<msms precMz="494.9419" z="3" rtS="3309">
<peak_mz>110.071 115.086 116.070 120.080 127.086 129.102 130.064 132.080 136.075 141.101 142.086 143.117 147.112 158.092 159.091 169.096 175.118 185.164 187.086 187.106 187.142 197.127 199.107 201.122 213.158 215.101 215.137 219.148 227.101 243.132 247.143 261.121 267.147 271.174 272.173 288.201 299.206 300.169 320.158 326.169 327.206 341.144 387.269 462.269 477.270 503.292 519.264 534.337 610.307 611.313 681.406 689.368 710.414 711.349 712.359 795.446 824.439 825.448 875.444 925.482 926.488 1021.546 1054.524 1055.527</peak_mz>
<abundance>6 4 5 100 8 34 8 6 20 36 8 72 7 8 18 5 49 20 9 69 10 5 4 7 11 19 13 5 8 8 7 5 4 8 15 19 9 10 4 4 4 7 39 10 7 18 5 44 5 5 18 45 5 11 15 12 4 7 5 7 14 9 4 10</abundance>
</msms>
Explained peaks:
175.118 y1 +R
288.201 y2 +L
387.269 y3 +V
534.337 y4 +F
681.406 y5 +F
795.446 y6 +N
1021.546 y8 +PE
299.206 b2 +[+57.0215]-IK
462.269 b3 +Y
158.092 y1-NH3
271.174 y2-NH3
141.101 b2-H2O++
143.117 a1
185.164 VL-CO internal
199.107 PE-CO internal
213.158 VL internal
219.148 FV-CO internal
227.101 PE internal
247.143 FV internal
261.121 YP internal
341.144 PEN internal
120.080 immonium F
136.075 immonium Y
Best candidate: [+57.0215]-IKYPENFFVLR (0.70) / IK[+57.0215]YPENFFVLR (0.05) / other (0.25)
The fragments leave the site open.

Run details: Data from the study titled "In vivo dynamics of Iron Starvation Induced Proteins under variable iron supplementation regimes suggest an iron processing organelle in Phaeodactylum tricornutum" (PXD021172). Origin (species): Phaeodactylum tricornutum. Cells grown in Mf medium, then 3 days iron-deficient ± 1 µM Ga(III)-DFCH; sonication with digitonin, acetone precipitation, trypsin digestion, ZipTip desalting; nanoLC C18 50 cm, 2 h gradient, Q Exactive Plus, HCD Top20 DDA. Experimental condition: material: cells. Enzyme: trypsin. The instrument in this experiment was Q Exactive Plus.